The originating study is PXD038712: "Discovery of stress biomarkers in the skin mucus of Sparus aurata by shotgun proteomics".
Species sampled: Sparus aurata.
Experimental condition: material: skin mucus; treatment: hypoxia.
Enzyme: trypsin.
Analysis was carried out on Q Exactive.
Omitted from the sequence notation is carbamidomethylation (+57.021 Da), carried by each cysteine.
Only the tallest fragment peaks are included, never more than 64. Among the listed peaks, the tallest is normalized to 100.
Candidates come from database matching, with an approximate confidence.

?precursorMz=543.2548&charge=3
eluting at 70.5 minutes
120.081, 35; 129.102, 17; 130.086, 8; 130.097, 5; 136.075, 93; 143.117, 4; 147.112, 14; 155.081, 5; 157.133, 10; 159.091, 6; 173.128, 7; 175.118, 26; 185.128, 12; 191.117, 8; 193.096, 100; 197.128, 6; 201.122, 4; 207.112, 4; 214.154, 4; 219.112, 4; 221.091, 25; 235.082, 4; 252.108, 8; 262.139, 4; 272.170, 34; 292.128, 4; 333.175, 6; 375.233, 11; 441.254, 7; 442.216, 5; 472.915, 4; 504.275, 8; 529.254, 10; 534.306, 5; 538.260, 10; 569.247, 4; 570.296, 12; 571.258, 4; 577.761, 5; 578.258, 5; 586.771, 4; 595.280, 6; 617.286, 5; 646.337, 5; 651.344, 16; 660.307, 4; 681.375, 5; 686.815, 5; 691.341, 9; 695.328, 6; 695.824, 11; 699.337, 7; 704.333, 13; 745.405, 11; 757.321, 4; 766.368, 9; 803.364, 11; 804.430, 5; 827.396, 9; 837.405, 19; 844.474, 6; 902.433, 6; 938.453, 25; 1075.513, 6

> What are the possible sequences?
GYAFNHTADFETVR
Match probability: 99%
Lower-ranked matches: none found

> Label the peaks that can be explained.
y1 (175.118); y3 (375.233); y4 (504.275); y5 (651.344); y6 (766.368); y7 (837.405); y8 (938.453); y9 (1075.513); y9^2 (538.260); y10^2 (595.280); y12^2 (704.333); b2 (221.091); b3 (292.128); y9-H2O^2 (529.254); y10-NH3^2 (586.771); y11-NH3^2 (660.307); y12-H2O^2 (695.328); y12-NH3^2 (695.824); a2 (193.096); int. TV-CO (173.128); int. AF-CO (191.117); int. TV (201.122); int. AF (219.112); int. NH (252.108); imm(F) (120.081); imm(Y) (136.075)

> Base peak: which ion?
m/z 193.096 is identified as a2, representing the first 2 residues (GY), charge 1+, minus CO.

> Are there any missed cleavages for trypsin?
Zero missed sites.

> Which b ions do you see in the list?
b2 and b3.

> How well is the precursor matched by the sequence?
Since the calculated m/z is 543.2548, the error works out to -0.1 ppm.